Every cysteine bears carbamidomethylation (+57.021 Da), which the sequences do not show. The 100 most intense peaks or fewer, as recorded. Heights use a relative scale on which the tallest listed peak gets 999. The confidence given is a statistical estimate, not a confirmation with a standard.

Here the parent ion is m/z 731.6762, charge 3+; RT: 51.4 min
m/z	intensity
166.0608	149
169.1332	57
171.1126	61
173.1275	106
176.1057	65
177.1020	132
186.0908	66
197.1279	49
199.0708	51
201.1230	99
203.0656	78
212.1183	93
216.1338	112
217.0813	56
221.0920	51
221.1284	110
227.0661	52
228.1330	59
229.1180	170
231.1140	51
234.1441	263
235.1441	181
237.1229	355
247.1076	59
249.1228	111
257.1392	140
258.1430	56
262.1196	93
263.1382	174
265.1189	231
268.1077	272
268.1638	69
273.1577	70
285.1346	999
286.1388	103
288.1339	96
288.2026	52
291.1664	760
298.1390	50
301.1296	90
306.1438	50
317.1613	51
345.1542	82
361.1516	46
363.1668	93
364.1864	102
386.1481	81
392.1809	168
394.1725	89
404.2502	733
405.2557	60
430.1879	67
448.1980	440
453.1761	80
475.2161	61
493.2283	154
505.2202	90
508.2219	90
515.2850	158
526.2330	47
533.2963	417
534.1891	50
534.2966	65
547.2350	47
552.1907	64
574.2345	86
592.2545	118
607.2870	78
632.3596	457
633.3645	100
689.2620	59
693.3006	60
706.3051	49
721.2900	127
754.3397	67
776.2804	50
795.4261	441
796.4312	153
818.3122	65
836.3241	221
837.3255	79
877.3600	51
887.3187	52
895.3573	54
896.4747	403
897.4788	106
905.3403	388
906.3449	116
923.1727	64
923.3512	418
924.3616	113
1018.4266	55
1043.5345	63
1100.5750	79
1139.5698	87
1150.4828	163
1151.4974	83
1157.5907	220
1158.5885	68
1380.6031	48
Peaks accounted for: 234.1441 [y(2) +SK], 291.1664 [y(3) +G], 404.2502 [y(4) +I], 533.2963 [y(5) +E], 632.3596 [y(6) +V], 795.4261 [y(7) +Y], 896.4747 [y(8) +T], 1043.5345 [y(9) +F], 1100.5750 [y(10) +G], 1157.5907 [y(11) +G], 285.1346 [b(2) +FH], 448.1980 [b(3) +Y], 505.2202 [b(4) +G], 592.2545 [b(5) +S], 721.2900 [b(6) +E], 361.1516 [b(6)^2+], 836.3241 [b(7) +D], 923.3512 [b(8) +S], 547.2350 [b(10)^2+ +LG], 1150.4828 [b(11) +G], 216.1338 [y(2)-18], 273.1577 [y(3)-18], 515.2850 [y(5)-18], 1139.5698 [y(11)-18], 430.1879 [b(3)-18], 574.2345 [b(5)-18], 818.3122 [b(7)-18], 905.3403 [b(8)-18], 453.1761 [b(8)-18^2+], 1018.4266 [b(9)-18], 1380.6031 [b(13)-18], 257.1392 [a(2)], 693.3006 [a(6)], 895.3573 [a(8)], 171.1126 [int. LG], 173.1275 [int. SL-28], 199.0708 [int. SE-18], 201.1230 [int. SL], 203.0656 [int. DS], 217.0813 [int. SE], 221.0920 [int. YG], 221.1284 [int. FT-28], 228.1330 [int. LGG], 229.1180 [int. VE], 231.1140 [int. FT-18], 235.1441 [int. YV-28], 237.1229 [int. TY-28], 247.1076 [int. TY-18], 249.1228 [int. FT], 258.1430 [int. SLG], 262.1196 [int. GGF], 263.1382 [int. YV], 265.1189 [int. TY], 288.1339 [int. GFT-18], 301.1296 [int. HY], 306.1438 [int. GFT], 363.1668 [int. GGFT], 364.1864 [int. TYV], 392.1809 [int. YVE], 493.2283 [int. TYVE], 286.1388 [b(2) isotope], 405.2557 [y(4) isotope], 534.2966 [y(5) isotope], 633.3645 [y(6) isotope], 796.4312 [y(7) isotope], 837.3255 [b(7) isotope], 897.4788 [y(8) isotope], 906.3449 [b(8)-18 isotope], 924.3616 [b(8) isotope], 1158.5885 [y(11) isotope]
Top hit: FHYGSEDSLGGFTYVEIGSK (high)
Theoretical neutral mass: 2192.0062 Da
Precursor error: +0.3 ppm
Explained intensity: 84%
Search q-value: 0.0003
Source protein: Tartrate-resistant acid phosphatase type 5 (Acp5, P29288)
Location: 283-302
Measured neutral mass: 2192.007 Da
Residues whose order the peaks leave open: F1-H2, S19-K20

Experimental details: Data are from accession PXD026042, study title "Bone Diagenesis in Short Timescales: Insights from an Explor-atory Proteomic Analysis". Biological source: Rattus rattus. Experimental condition: material: limb bone; extract: acid-insoluble guanidine hydrochloride extract. The sample was digested using trypsin. Run on Q Exactive HF.